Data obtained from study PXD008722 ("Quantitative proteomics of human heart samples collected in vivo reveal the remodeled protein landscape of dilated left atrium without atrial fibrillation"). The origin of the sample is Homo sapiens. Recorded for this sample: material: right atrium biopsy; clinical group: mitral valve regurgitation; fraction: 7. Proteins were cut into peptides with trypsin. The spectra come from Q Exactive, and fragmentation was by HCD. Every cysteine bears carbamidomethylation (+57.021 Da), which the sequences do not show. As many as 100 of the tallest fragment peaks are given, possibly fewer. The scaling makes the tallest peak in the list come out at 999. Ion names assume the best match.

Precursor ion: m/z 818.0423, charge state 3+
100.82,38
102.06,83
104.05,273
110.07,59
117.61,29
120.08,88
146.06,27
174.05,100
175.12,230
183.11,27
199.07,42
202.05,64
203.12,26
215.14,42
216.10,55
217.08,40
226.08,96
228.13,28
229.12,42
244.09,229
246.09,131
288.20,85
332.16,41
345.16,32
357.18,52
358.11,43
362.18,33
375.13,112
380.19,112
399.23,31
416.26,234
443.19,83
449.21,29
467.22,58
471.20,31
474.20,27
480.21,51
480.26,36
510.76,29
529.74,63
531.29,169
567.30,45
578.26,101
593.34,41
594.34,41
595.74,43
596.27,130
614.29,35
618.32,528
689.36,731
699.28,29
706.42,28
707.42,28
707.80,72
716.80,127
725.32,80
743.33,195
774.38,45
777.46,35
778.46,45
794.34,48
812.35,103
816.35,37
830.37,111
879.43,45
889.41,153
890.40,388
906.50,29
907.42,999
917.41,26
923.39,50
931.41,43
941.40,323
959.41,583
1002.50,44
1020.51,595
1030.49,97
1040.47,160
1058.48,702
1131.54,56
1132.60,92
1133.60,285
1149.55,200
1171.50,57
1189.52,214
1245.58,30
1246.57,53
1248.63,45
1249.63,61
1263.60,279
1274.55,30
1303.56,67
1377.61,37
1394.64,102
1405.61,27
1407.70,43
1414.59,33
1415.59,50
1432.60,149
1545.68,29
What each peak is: 907.42 (y7), 689.36 (y6), 1058.48 (b9), 1020.51 (y8), 959.41 (b8), 618.32 (y5), 890.40 (y7-NH3), 941.40 (b8-H2O), 1263.60 (y10), 104.05 (imm. M), 416.26 (y3), 175.12 (y1), 244.09 (NE internal), 1189.52 (b10), 1149.55 (y9), 743.33 (b6), 531.29 (y4), 1040.47 (b9-H2O), 889.41 (y7-H2O), 1432.60 (b12), 246.09 (MN internal), 596.27 (b5), 716.80 (b12++), 380.19 (b3), 375.13 (MNE internal), 830.37 (b7), 1394.64 (y11), 578.26 (b5-H2O), 1030.49 (a9), 226.08 (NE-H2O internal), 120.08 (imm. F), 288.20 (y2), 102.06 (a1), 725.32 (b6-H2O), 707.80 (b12-H2O++), 1303.56 (b11), 529.74 (b9++), 110.07 (imm. H), 467.22 (b4), 1171.50 (b10-H2O), 1131.54 (y9-H2O), 216.10 (NE-CO internal), 1246.57 (y10-NH3), 357.18 (NEI internal), 480.21 (b8++), 1415.59 (b12-NH3), 1002.50 (y8-H2O), 931.41 (a8), 215.14 (a2), 229.12 (EV internal), 199.07 (SE-H2O internal), 332.16 (IW[Dioxidation] internal), 217.08 (SE internal), 1377.61 (y11-NH3), 1414.59 (b12-H2O), 362.18 (b3-H2O), 345.16 (VMN internal), 471.20 (b8-H2O++), 399.23 (y3-NH3), 1245.58 (y10-H2O), 1545.68 (b13), 510.76 (y8++), 449.21 (b4-H2O), 474.20 (EVMN internal)
Best candidate: ELHSEFSEVMNEIW[Dioxidation]ASDQIR, highly likely
Monoisotopic mass: 2451.1013 Da
Matched intensity: 85%
Species: Homo sapiens
Neutral mass: 2451.105 Da
Order not fixed by the main ion series: E1-H3